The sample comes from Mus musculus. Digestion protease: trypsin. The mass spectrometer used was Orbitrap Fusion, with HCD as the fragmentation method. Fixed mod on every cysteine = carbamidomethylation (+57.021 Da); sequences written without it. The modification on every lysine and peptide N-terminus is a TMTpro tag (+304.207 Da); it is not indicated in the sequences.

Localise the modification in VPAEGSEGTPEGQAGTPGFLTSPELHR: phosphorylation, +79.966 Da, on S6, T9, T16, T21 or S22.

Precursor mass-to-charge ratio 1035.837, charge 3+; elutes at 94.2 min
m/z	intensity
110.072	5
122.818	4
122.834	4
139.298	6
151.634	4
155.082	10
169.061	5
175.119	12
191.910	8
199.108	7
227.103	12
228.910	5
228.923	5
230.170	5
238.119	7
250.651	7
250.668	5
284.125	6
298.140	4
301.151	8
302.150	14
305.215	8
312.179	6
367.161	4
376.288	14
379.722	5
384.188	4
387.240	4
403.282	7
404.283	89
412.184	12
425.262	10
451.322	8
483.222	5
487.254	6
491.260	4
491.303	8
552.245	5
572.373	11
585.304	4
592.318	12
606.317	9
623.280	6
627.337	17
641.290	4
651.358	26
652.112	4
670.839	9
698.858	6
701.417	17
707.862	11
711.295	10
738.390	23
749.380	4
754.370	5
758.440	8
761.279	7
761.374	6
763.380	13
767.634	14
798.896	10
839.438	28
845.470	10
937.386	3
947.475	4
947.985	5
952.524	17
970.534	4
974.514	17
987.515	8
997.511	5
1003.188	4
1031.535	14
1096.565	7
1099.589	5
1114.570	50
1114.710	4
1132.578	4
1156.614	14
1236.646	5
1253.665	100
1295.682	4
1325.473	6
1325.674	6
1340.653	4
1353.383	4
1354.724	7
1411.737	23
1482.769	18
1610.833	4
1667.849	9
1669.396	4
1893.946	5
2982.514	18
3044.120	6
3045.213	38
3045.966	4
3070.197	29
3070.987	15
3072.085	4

T9 is the modified position, so the peptide reads VPAEGSEGT(ph)PEGQAGTPGFLTSPELHR. The ions b6 at 845.470, b7 at 974.514 and b8 at 1031.535 fit T9 and not S6. The observation of y13 at 1411.737, y14 at 1482.769 and y16 at 1667.849 is consistent with T9 and inconsistent with T16. The ion evidence from y7 at 839.438, y11 at 1253.665 and y13 at 1411.737 matches a modified T9 and not a modification on T21.

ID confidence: 99%
Marked peaks: 1253.665 (y11), 404.283 (b1), 1114.570 (b9-98), 839.438 (y7), 651.358 (y5), 1411.737 (y13), 738.390 (y6), 1482.769 (y14), 974.514 (b7), 701.417 (b4), 952.524 (y8), 627.337 (y11(2+)), 376.288 (a1), 1031.535 (b8), 1156.614 (y10), 302.150 (internal-PGF), 227.103 (internal-PE), 412.184 (internal-PEGQ), 175.119 (y1), 572.373 (b3), 845.470 (b6), 155.082 (internal-PG), 425.262 (y3), 1667.849 (y16), 758.440 (b5), 305.215 (cleaved tag), 1354.724 (y12), 199.108 (internal-TP), 312.179 (y2), 284.125 (internal-PEG), 1236.646 (y11-17), 1893.946 (y18), 110.072 (imm H), 1099.589 (y9), 483.222 (internal-PEGQA), 1610.833 (y15), 298.140 (internal-PAE), 947.475 (y18(2+))